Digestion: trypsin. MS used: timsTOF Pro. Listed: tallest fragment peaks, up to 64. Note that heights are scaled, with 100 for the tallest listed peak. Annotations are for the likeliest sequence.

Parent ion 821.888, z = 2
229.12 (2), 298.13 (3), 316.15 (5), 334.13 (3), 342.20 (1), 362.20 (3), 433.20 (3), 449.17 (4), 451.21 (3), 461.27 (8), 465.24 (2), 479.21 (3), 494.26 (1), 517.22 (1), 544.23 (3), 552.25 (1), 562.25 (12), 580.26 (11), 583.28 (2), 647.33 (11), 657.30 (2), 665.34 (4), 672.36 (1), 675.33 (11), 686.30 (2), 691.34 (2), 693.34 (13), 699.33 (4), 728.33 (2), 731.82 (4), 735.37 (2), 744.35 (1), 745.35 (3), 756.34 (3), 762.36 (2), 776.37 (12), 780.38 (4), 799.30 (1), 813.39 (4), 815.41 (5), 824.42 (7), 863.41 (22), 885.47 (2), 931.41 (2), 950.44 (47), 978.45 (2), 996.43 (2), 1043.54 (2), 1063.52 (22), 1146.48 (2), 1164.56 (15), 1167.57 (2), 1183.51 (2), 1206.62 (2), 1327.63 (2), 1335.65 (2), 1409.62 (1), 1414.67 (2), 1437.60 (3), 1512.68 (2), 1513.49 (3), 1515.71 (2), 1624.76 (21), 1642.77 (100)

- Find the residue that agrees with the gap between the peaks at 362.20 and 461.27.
  The gap is 99.07, which matches valine (V), residue mass 99.07.

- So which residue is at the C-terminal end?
  That is lysine (K).

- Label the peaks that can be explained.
  362.20: y3, 461.27: y4, 647.33: y6, 776.37: y7, 863.41: y8, 950.44: y9, 1063.52: y10, 1164.56: y11, 1327.63: y12, 1414.67: y13, 229.12: b2, 316.15: b3, 479.21: b4, 580.26: b5, 693.34: b6, 780.38: b7, 996.43: b9, 1409.62: b13, 699.33: y13-NH3^2+, 1512.68: y14-NH3, 756.34: y14-H2O^2+, 562.25: b5-H2O, 675.33: b6-H2O, 762.36: b7-H2O, 978.45: b9-H2O, 813.39: prec-NH3^2+, 1642.77: prec

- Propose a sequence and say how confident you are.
  IDSYTLSSEGEVQSK, almost certain

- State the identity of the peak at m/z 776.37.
  m/z 776.37 = y7; the last 7 residues (EGEVQSK), charge 1+.

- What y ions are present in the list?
  y3, y4, y6, y7, y8, y9, y10, y11, y12 and y13.

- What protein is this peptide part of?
  ER membrane protein complex subunit 1 (PDIGIT_LOCUS14201, A0A9W4XRJ9), residues 219 to 233.

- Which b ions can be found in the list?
  b2, b3, b4, b5, b6, b7, b9 and b13.